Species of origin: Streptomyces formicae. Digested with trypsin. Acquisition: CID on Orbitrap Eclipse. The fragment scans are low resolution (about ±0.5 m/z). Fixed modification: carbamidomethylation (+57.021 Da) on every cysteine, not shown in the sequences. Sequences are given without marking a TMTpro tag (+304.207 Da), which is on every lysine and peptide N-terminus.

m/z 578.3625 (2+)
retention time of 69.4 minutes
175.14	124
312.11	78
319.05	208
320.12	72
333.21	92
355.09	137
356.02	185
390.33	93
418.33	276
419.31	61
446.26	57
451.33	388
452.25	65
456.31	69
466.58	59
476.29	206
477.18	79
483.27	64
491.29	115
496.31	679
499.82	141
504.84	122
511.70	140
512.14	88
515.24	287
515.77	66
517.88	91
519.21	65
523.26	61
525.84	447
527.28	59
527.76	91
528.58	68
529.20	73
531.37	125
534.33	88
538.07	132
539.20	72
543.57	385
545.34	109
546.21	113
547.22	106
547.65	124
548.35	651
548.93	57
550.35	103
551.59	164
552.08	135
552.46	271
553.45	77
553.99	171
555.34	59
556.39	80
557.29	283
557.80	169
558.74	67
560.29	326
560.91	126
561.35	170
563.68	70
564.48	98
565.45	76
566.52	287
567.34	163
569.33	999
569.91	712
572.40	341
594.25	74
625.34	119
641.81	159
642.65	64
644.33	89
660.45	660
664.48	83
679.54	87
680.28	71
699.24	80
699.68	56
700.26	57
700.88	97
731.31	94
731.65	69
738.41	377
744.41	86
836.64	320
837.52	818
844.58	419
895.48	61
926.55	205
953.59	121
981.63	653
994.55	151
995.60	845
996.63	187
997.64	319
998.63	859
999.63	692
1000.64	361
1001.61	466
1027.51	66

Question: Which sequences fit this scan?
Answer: LLEALHR
Chance of being right: 0.95
Also possible: none close

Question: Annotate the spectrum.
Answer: 569.33 precursor-H2O++ | 496.31 y4 | 660.45 b3 | 981.63 b6 | 844.58 b5 | 738.41 y6 | 418.33 b1 | 531.37 b2 | 175.14 y1 | 953.59 a6 | 625.34 y5 | 390.33 a1 | 312.11 y2 | 419.31 b1 iso1

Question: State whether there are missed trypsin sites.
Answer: Zero.

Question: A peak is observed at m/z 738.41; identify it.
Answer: m/z 738.41: y6, the last 6 residues (LEALHR), charge 1+.